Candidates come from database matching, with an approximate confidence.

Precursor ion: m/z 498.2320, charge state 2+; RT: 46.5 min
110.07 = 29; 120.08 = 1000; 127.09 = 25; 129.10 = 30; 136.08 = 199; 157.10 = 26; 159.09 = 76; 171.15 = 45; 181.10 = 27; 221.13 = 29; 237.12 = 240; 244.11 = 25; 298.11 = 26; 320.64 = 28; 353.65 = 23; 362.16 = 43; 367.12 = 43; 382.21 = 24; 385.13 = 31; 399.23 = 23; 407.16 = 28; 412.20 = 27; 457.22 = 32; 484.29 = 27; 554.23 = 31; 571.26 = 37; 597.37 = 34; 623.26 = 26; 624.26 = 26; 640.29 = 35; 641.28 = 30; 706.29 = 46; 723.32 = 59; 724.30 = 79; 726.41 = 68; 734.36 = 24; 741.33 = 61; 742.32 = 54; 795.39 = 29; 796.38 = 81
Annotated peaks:
120.08	imm. F
129.10	a_2
157.10	b_2
159.09	imm. W
237.12	y_2
244.11	GW internal
457.22	b_4
554.23	b_5-NH3
571.26	b_5
640.29	b_6-H2O
641.28	b_6-NH3
741.33	b_7-H2O
742.32	b_7-NH3
Putative peptide: VGWNNSTFA 98%
Modified residues: none; Matched intensity: 59%; Protein: Macrophage migration inhibitory factor (MIF, P14174); Species: Homo sapiens; Precursor neutral mass: 994.449 Da; Termini: one end was not made by the enzyme

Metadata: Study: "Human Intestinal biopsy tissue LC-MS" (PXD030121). Species of origin: Homo sapiens. Proteomic analysis of colon biopsy tissue from ulcerative colitis patients, comparing responders and non-responders to infliximab, and severe versus mild disease without infliximab history. The aim is to identify candidate drug targets and predictors of non-response to infliximab. Sample details: material: colon biopsy tissue; clinical group: severe ulcerative colitis; treatment: none (no infliximab history). For digestion, trypsin was used. Spectra were recorded on Orbitrap Exploris 480 using HCD fragmentation.